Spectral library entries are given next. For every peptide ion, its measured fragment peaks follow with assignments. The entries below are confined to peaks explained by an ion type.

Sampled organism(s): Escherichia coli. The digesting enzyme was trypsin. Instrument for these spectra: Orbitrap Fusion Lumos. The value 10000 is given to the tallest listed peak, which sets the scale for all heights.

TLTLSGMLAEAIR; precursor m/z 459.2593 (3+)
* 157.134/740 (int LA-CO)
* 158.092/356 (y1-NH3)
* 173.092/526 (int AE-CO)
* 175.119/2512 (y1)
* 185.128/704 (int LA)
* 187.144/7773 (a2)
* 197.128/294 (b2-H2O)
* 201.087/958 (int AE)
* 215.139/2064 (b2)
* 271.176/683 (y2-NH3)
* 272.124/501 (int AEA)
* 288.203/881 (y2)
* 298.176/444 (b3-H2O)
* 314.171/239 (int LAE)
* 316.187/386 (b3)
* 342.214/405 (y3-NH3)
* 359.192/232 (int TLSG)
* 359.240/3989 (y3)
* 385.208/226 (int LAEA)
* 411.260/238 (b4-H2O)
* 470.273/559 (y4-H2O)
* 488.282/5088 (y4)
* 541.310/289 (y5-H2O)
* 555.314/1093 (b6-H2O)
* 559.320/10000 (y5)
* 573.324/644 (b6)
* 672.404/3047 (y6)
* 686.354/907 (b7-H2O)
* 704.363/283 (b7)
* 799.439/301 (b8-H2O)
* 860.465/580 (y8)
* 947.498/2327 (y9)
Match probability: 99%

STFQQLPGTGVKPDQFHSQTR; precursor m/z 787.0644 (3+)
* 161.092/445 (a2)
* 171.076/414 (b2-H2O)
* 175.119/418 (y1)
* 189.087/447 (b2)
* 214.155/512 (int QL-CO)
* 242.150/382 (int QL)
* 256.129/709 (int PGT)
* 257.124/1219 (int QQ)
* 276.134/2773 (int FQ)
* 313.151/1597 (int PGTG)
* 318.145/1547 (b3-H2O)
* 404.193/1242 (int FQQ)
* 404.225/360 (y3)
* 412.219/2194 (int PGTGV)
* 446.203/403 (b4-H2O)
* 464.214/687 (b4)
* 491.258/957 (y4)
* 540.314/1493 (int PGTGVK)
* 558.265/506 (y9^2+)
* 592.272/744 (b5)
* 622.312/1200 (y10^2+)
* 628.315/1057 (y5)
* 700.357/330 (y12^2+)
* 700.859/382 (y12^2+ 13C)
* 705.356/394 (b6)
* 750.880/333 (y13^2+)
* 751.383/342 (y13^2+ 13C)
* 775.385/756 (y6)
* 779.392/751 (y14^2+)
* 818.914/529 (y15-H2O^2+)
* 819.412/1138 (y15-NH3^2+)
* 827.918/8398 (y15^2+)
* 828.421/10000 (y15^2+ 13C)
* 884.462/1327 (y16^2+)
* 884.961/2302 (y16^2+ 13C)
* 886.418/386 (y7-NH3)
* 903.444/2563 (y7)
* 939.982/800 (y17-NH3^2+)
* 948.490/385 (y17^2+)
* 1004.009/581 (y18-NH3^2+)
* 1018.468/380 (y8)
* 1098.499/399 (y9-NH3)
* 1115.521/8813 (y9)
* 1243.618/2026 (y10)
* 1399.705/363 (y12)
* 1557.776/345 (y14)
* 1654.828/637 (y15)
* 1655.833/720 (y15 13C)
Match probability: 99%

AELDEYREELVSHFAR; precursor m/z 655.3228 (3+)
* 173.092/3882 (a2)
* 175.119/2393 (y1)
* 201.087/3599 (b2)
* 309.162/739 (y5^2+)
* 393.225/877 (y3)
* 429.234/1060 (int ELVS)
* 530.283/1440 (y4)
* 588.629/974 (y14^3+)
* 617.315/3810 (y5)
* 703.862/2435 (y11^2+)
* 716.384/1469 (y6)
* 768.381/2742 (y12^2+)
* 825.897/6520 (y13^2+)
* 873.931/827 (y14-NH3^2+)
* 882.438/10000 (y14^2+)
* 938.455/798 (y15-NH3^2+)
* 946.959/1494 (y15^2+)
* 1135.489/1141 (b9)
* 1248.571/862 (b10)
Match probability: 99%

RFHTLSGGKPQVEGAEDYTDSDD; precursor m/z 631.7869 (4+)
* 175.071/895 (int DS-CO)
* 185.056/767 (int DS-H2O)
* 203.066/2356 (int DS)
* 217.082/1287 (int TD)
* 226.119/751 (int PQ)
* 227.066/402 (int ED-H2O)
* 231.061/648 (y2-H2O)
* 245.077/561 (int ED)
* 249.072/2681 (y2)
* 271.646/991 (b4^2+)
* 286.103/387 (int TDS-H2O)
* 304.114/385 (int TDS)
* 304.177/349 (b2)
* 318.093/903 (y3-H2O)
* 325.187/472 (int PQV)
* 328.188/901 (b5^2+)
* 336.104/1069 (y3)
* 371.704/360 (b6^2+)
* 373.135/378 (int GAED)
* 419.141/347 (int TDSD)
* 433.120/633 (y4-H2O)
* 441.236/989 (b3)
* 451.131/472 (y4)
* 492.772/476 (b9^2+)
* 499.266/509 (int FHTL)
* 522.611/1028 (b15^3+)
* 522.945/1198 (b15^3+ 13C)
* 542.284/779 (b4)
* 565.625/594 (b16^3+)
* 603.968/2595 (b17^3+)
* 605.328/552 (b11^2+)
* 654.862/1382 (b12^2+)
* 655.366/1577 (b5)
* 692.004/588 (b19^3+)
* 719.384/1884 (b13^2+)
* 742.401/578 (b6)
* 747.894/1311 (b14^2+)
* 774.905/396 (b15-NH3^2+)
* 783.412/2019 (b15^2+)
* 847.934/1560 (b16^2+)
* 856.442/677 (b8)
* 896.443/1100 (b17-H2O^2+)
* 905.447/10000 (b17^2+)
* 984.536/1486 (b9)
* 986.978/851 (b18^2+)
Match probability: 99%